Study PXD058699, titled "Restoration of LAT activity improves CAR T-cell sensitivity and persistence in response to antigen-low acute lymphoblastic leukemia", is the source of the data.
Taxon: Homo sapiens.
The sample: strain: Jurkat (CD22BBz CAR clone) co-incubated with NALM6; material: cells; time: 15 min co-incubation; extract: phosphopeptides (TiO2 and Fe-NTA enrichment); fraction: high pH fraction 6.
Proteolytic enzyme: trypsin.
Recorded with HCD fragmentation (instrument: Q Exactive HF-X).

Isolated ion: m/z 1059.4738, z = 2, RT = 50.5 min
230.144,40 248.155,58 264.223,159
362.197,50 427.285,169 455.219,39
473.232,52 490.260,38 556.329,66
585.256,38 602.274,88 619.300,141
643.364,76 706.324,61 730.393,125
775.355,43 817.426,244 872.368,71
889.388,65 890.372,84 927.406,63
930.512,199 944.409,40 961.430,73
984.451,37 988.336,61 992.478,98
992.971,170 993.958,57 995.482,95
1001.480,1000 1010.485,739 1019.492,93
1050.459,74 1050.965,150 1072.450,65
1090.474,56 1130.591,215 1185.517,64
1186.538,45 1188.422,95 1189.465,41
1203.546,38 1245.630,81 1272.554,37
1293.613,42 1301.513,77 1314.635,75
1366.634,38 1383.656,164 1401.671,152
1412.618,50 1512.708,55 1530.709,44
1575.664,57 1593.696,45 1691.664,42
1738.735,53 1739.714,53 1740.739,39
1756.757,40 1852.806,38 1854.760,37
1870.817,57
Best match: K[Label:2H(4)]DNQESS[Phospho]DAELSSSEYIK[Label:2H(4)]
Conf.: very high, 98%
Modifications: a SILAC label on K1, phosphorylation on S7 and a SILAC label on K18
Calculated monoisotopic mass: 2116.9289 Da
Share of listed intensity explained: 54%
Species: Homo sapiens
Residues whose order the peaks leave open: K1-D2, A9-E10, I17-K18
Peaks accounted for: y(2) at 264.223; y(3) at 427.285; y(4) at 556.329; y(5) at 643.364; y(6) at 730.393; y(7) at 817.426; y(8) at 930.512; y(10) at 1130.591; y(11) at 1245.630; y(12) at 1412.618; y(15) at 1756.757; b(2) at 248.155; b(3) at 362.197; b(4) at 490.260; b(5) at 619.300; b(11) at 1301.513; b(15) at 1691.664; y(12)-H3PO4 at 1314.635; y(13)-H3PO4 at 1401.671; y(14)-H3PO4 at 1530.709; y(15)-H2O at 1738.735; y(15)-NH3 at 1739.714; b(2)-H2O at 230.144; b(4)-NH3 at 473.232; b(5)-NH3 at 602.274; b(7)-H3PO4 at 775.355; b(8)-H3PO4 at 890.372; b(11)-H3PO4 at 1203.546; b(15)-H3PO4 at 1593.696; precursor-H3PO4++ at 1010.485; precursor-H2O++ at 1050.459; precursor-NH3++ at 1050.965